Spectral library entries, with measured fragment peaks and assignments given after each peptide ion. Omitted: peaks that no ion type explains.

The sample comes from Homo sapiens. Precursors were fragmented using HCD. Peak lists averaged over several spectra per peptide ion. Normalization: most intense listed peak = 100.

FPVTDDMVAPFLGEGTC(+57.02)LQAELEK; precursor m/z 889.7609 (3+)
pico 120.080 intens. 56.5 "imm. F", pico 129.102 intens. 34.4 "y1-H2O", pico 133.043 intens. 17.1 "imm. C(cam)", pico 147.112 intens. 43.1 "y1", pico 173.128 intens. 21.4 "int VT-CO"
pico 187.071 intens. 11.9 "int GE", pico 201.123 intens. 34.1 "int VT", pico 217.134 intens. 100.0 "a2", pico 243.134 intens. 11.4 "int EL", pico 245.129 intens. 78.8 "b2"
pico 246.128 intens. 25.2 "b2 isotope", pico 258.146 intens. 27.1 "y2-H2O", pico 276.156 intens. 16.5 "y2", pico 358.214 intens. 20.2 "int PFL", pico 389.241 intens. 39.7 "y3"
pico 413.204 intens. 40.0 "int PVTD", pico 442.232 intens. 17.0 "int LQAE", pico 518.283 intens. 25.0 "y4", pico 528.232 intens. 34.8 "int PVTDD", pico 589.321 intens. 40.2 "y5"
pico 659.276 intens. 16.3 "int PVTDDM", pico 700.361 intens. 18.0 "y6-NH3", pico 717.378 intens. 31.8 "y6", pico 830.461 intens. 29.8 "y7", pico 905.406 intens. 25.7 "b8"
pico 976.446 intens. 55.9 "b9", pico 990.484 intens. 16.3 "y8", pico 1148.567 intens. 25.8 "y10"
Reliability: 99%

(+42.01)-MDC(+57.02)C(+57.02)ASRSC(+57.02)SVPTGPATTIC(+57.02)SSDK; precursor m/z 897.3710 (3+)
pico 129.102 intens. 17.7 "y1-H2O", pico 133.043 intens. 70.3 "imm. C(cam)", pico 171.113 intens. 25.7 "int PT-CO", pico 174.058 intens. 19.5 "b1", pico 199.108 intens. 23.3 "int PT"
pico 238.119 intens. 26.6 "int PTG-H2O", pico 248.070 intens. 27.3 "int SC(+57.02)", pico 256.129 intens. 18.2 "int PTG", pico 276.065 intens. 14.0 "int DC(+57.02)", pico 317.092 intens. 19.8 "int SC(+57.02)S-H2O"
pico 321.069 intens. 19.2 "int C(+57.02)C(+57.02)", pico 335.102 intens. 16.0 "int SC(+57.02)S", pico 540.256 intens. 18.8 "y10^2", pico 596.235 intens. 39.1 "y5", pico 667.817 intens. 63.0 "y13^2"
pico 709.319 intens. 20.0 "y6", pico 810.367 intens. 27.9 "y7", pico 911.414 intens. 35.7 "y8", pico 923.318 intens. 21.7 "b7", pico 982.452 intens. 14.2 "y9"
pico 1079.504 intens. 44.0 "y10", pico 1136.526 intens. 48.1 "y11", pico 1237.573 intens. 21.2 "y12", pico 1239.402 intens. 38.5 "b10-H2O", pico 1257.413 intens. 40.4 "b10"
pico 1316.615 intens. 13.5 "y13-H2O", pico 1328.485 intens. 72.4 "a11", pico 1334.626 intens. 100.0 "y13", pico 1356.481 intens. 64.5 "b11"
Reliability: 99%

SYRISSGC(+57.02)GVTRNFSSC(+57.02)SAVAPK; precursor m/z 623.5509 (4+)
pico 120.081 intens. 27.4 "imm. F", pico 129.102 intens. 16.9 "y1-H2O", pico 133.043 intens. 36.2 "imm. C(cam)", pico 223.108 intens. 19.5 "a2", pico 226.155 intens. 14.7 "y2-H2O"
pico 244.166 intens. 100.0 "y2", pico 315.203 intens. 42.7 "y3", pico 407.205 intens. 13.8 "b3", pico 414.272 intens. 19.6 "y4", pico 485.309 intens. 20.3 "y5"
pico 572.341 intens. 49.8 "y6", pico 607.321 intens. 17.7 "b5", pico 694.353 intens. 19.8 "b6", pico 712.853 intens. 42.7 "y13^2", pico 713.354 intens. 48.6 "y13^2 isotope"
pico 719.848 intens. 37.5 "b13^2", pico 720.349 intens. 42.0 "b13^2 isotope", pico 732.372 intens. 26.4 "y7", pico 751.375 intens. 55.2 "b7", pico 762.388 intens. 16.1 "y14^2"
pico 790.898 intens. 59.2 "y15^2", pico 791.399 intens. 74.0 "y15^2 isotope", pico 793.385 intens. 22.8 "b14^2", pico 793.884 intens. 28.1 "b14^2 isotope", pico 819.404 intens. 32.5 "y8"
pico 827.893 intens. 11.8 "b15-H2O^2", pico 828.394 intens. 18.1 "b15-H2O^2 isotope", pico 836.899 intens. 18.1 "b15^2", pico 837.400 intens. 26.5 "b15^2 isotope", pico 871.412 intens. 25.0 "b16-H2O^2"
pico 880.415 intens. 16.5 "b16^2", pico 880.916 intens. 23.6 "b16^2 isotope", pico 911.406 intens. 12.7 "b8", pico 968.427 intens. 33.6 "b9"
Reliability: 99%